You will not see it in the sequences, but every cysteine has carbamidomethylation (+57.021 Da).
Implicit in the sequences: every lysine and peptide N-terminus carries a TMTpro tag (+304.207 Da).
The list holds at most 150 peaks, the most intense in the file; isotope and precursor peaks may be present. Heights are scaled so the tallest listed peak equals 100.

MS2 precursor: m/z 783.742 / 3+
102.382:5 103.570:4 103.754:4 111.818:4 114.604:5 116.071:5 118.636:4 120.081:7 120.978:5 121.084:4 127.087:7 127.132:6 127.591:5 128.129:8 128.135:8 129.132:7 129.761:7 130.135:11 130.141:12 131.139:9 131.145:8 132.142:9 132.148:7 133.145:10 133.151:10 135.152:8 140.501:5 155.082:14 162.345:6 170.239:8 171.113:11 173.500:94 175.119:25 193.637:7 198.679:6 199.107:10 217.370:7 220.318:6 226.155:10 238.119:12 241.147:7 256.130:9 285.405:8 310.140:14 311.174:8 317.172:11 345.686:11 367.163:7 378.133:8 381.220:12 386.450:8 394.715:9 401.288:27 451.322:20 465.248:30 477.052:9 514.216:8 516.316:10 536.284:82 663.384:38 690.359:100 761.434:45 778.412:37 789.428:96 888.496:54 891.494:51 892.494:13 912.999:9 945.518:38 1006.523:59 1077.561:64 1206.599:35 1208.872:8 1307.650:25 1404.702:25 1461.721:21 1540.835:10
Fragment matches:
175.119,y1 +R
401.288,y3 +II
516.316,y4 +D
663.384,y5 +F
778.412,y6 +D
891.494,y7 +I
1006.523,y8 +D
1077.561,y9 +A
1206.599,y10 +E
1307.650,y11 +T
1404.702,y12 +P
1461.721,y13 +G
465.248,b1 +C
536.284,b2 +A
690.359,b4 +PG
789.428,b5 +V
888.496,b6 +V
945.518,b7 +G
761.434,a5
127.087,internal-PG-CO
155.082,internal-PG
171.113,internal-PT-CO
199.107,internal-PT
238.119,internal-GPT-H2O
256.130,internal-GPT
378.133,internal-DFD
514.216,internal-PTEAD
120.081,immonium F
127.132,reporter ion
128.129,reporter ion
128.135,reporter ion
129.132,reporter ion
130.135,reporter ion
130.141,reporter ion
131.139,reporter ion
131.145,reporter ion
132.142,reporter ion
132.148,reporter ion
133.145,reporter ion
133.151,reporter ion
135.152,reporter ion
892.494,y7 isotope
Rank 1: CAPGVVGPTEADIDFDIIR (0.99)
Elemental formula: C97[13C]7H166N24[15N]2O33S
Monoisotopic mass: 2348.2007 Da
Intensity explained: 75%
Cleavages seen: 16 of 18
Taxon: Mus musculus
Precursor neutral mass: 2348.204 Da

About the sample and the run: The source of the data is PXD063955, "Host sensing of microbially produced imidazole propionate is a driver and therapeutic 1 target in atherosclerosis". Sample origin: Mus musculus. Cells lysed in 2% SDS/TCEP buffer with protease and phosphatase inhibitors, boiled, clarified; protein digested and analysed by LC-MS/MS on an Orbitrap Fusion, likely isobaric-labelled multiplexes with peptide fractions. Protein cleavage by trypsin. Fragmentation was carried out by HCD, with Orbitrap Fusion as the instrument.